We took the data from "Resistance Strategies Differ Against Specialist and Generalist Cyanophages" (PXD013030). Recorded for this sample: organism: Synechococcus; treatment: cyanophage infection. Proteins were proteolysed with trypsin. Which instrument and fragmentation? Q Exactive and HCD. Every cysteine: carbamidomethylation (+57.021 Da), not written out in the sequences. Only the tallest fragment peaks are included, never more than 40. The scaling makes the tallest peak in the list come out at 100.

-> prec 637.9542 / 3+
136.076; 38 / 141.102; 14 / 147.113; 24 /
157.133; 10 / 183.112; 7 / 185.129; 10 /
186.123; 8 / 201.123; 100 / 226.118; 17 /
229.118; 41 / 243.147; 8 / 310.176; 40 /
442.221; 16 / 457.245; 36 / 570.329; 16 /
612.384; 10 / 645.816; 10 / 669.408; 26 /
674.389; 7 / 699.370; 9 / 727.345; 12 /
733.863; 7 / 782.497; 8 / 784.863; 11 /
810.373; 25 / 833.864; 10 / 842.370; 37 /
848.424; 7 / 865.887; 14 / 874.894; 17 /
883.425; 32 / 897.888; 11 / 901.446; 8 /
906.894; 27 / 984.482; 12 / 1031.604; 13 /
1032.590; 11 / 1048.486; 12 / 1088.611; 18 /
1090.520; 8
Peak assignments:
136.08: imm Y
147.11: y1
201.12: a2
229.12: b2
243.15: NK internal
310.18: y2
442.22: y6-H2O^2+
457.25: y3
570.33: y4
645.82: y9^2+
699.37: y5
727.35: y10^2+
784.86: y11^2+
810.37: y12-CH4SO^2+
833.86: y12-NH3^2+
842.37: y12^2+
874.89: y13-CH4SO^2+
897.89: y13-H2O^2+
901.45: y6
906.89: y13^2+
984.48: y7-CH4SO
1048.49: y7
Peptide: VEDDYNKM(ox)W(ox)EIFYK
Confidence in the match: probable, 90%
Mods: oxidation on M8 and oxidation on W9
Monoisotopic mass: 1910.8397 Da
Precursor error: +0.6 ppm
Bonds covered: 12 of 13
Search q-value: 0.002
Measured neutral mass: 1910.841 Da